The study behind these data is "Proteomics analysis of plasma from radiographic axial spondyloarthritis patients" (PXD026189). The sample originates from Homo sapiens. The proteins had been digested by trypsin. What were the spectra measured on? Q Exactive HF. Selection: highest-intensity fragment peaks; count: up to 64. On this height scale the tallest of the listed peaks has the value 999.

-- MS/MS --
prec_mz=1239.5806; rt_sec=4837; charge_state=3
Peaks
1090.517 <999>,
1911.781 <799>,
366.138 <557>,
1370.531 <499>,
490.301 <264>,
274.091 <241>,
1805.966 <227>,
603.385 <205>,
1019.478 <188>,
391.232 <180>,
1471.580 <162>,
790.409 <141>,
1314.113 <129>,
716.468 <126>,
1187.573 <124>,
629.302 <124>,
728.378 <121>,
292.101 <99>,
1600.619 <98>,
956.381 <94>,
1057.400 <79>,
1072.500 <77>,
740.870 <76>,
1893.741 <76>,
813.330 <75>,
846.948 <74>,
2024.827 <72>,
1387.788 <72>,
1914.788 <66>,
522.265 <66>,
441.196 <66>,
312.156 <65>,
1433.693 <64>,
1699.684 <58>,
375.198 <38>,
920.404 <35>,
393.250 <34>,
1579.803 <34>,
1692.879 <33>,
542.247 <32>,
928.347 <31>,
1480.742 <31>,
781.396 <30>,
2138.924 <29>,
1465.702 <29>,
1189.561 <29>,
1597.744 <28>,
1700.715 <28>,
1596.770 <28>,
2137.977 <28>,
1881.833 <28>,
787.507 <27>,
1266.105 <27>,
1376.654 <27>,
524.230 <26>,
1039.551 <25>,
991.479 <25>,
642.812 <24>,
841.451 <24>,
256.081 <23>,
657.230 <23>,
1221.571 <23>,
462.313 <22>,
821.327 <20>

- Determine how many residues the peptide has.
  Number of residues: 35.

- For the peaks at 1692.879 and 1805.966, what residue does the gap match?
  The gap comes to 113.087. The residue that fits is leucine or isoleucine (L/I), residue mass 113.084.

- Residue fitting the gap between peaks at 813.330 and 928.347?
  Here the gap is 115.017, a match for aspartate (D) with its residue mass of 115.027.

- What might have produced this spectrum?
  KC[Carbamidomethyl]SGTEASVVAPPPVVLLPDVETPSEEDC[Carbamidomethyl]MFGNGK [90%]

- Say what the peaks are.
  312.156 -> internal PDV; 375.198 -> y_4; 391.232 -> internal PPPV; 393.250 -> internal PPVV; 441.196 -> internal PDVE; 490.301 -> internal PPPVV; 522.265 -> y_5; 603.385 -> internal PPPVVL; 642.812 -> b_13^2; 740.870 -> b_15^2; 781.396 -> b_16-18^2; 790.409 -> b_16^2; 813.330 -> y_7; 821.327 -> b_8; 846.948 -> b_17^2; 920.404 -> b_9; 928.347 -> y_8; 956.381 -> y_17^2; 991.479 -> a_10; 1019.478 -> b_10; 1057.400 -> y_9; 1072.500 -> b_11-18; 1090.517 -> b_11; 1187.573 -> b_12; 1314.113 -> y_24^2; 1370.531 -> y_12; 1471.580 -> y_13; 1480.742 -> b_15; 1579.803 -> b_16; 1600.619 -> y_14; 1692.879 -> b_17; 1699.684 -> y_15; 1805.966 -> b_18; 1893.741 -> y_17-18; 1911.781 -> y_17; 2024.827 -> y_18